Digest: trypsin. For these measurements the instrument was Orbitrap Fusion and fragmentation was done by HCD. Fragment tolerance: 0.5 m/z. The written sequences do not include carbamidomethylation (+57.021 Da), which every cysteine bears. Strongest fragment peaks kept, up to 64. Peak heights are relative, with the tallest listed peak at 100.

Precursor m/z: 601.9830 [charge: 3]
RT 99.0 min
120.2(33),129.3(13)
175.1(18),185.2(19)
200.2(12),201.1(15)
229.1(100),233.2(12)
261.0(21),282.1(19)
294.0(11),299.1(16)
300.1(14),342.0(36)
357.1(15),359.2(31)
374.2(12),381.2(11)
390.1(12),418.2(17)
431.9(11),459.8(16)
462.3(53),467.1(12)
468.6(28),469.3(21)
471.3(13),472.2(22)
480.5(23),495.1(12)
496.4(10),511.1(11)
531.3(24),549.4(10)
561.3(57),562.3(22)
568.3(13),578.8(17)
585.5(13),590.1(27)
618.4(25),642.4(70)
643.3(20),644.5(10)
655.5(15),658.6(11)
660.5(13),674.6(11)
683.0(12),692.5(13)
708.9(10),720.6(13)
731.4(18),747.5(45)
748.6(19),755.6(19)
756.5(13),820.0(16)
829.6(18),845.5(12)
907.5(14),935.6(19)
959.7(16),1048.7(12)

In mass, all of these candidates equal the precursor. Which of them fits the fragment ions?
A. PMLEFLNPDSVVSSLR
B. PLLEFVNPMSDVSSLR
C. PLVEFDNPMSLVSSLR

(A)

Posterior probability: 0.99
Matched peaks: b2 = 229.1, y6-H2O = 642.4, y5 = 561.3, y4 = 462.3, y7 = 747.5, b3 = 342.0, imm(F) = 120.2, b5 = 618.4, y9++ = 480.5, y5 13C = 562.3, y6-H2O 13C = 643.3, y7 13C = 748.6, b6 = 731.4, y1 = 175.1, y9 = 959.7, a2 = 201.1, y6 = 660.5, b4 = 471.3, b7 = 845.5, y7++ = 374.2, y8++ = 431.9